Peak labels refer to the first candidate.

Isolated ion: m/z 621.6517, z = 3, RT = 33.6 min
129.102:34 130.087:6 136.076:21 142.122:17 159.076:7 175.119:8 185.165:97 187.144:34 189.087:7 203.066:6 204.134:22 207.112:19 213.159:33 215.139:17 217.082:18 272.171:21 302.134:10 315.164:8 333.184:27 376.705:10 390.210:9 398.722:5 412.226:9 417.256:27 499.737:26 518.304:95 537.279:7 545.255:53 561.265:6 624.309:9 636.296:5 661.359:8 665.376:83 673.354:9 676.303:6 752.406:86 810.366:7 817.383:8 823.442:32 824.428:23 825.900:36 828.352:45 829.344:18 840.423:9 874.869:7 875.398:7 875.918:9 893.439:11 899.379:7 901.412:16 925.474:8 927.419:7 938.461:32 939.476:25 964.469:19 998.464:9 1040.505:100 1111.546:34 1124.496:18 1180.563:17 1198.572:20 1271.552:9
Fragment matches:
b8: 1040.505
a2: 185.165
y4: 518.304
y6: 752.406
y5: 665.376
y13++: 825.900
y1-H2O: 129.102
b9: 1111.546
b2: 213.159
y7: 823.442
y8: 938.461
y5++: 333.184
y3: 417.256
b6: 824.428
imm. Y: 136.076
b10: 1198.572
int TD: 217.082
b10-H2O: 1180.563
y6++: 376.705
y7++: 412.226
y13-NH3++: 817.383
b5: 661.359
b7: 925.474
int AS: 159.076
int TD-CO: 189.087
y1-NH3: 130.087
First choice: LVYREYTDASFTNRK (99%)
Monoisotopic mass: 1861.9323 Da | Explained intensity: 63% | Backbone bonds with an ion: 9 of 14 | Taxon: Homo sapiens | Residues the ladder does not order: L1-V2, Y3-E5, N13-K15
Likely co-fragmented peptide: ITDNM[Oxidation]FC[Carbamidomethyl]AGYKPDEGK/3 at m/z 621.28, with y2 204.134, b2 215.139, y5 545.255, y6 673.354, y8 893.439, y9 964.469, y10 1124.496

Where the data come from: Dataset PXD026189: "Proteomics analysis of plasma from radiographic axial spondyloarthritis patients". The sample analysed here came from Homo sapiens. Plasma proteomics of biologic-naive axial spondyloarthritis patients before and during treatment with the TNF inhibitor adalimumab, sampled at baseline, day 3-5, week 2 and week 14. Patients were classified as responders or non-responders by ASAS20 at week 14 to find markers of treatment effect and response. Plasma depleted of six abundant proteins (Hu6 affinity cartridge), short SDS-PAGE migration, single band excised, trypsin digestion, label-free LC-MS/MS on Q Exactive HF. The sample: material: depleted plasma; treatment: adalimumab; clinical group: axial spondyloarthritis, non-responder. Enzyme used for proteolysis: trypsin. The measurements were made on Q Exactive HF.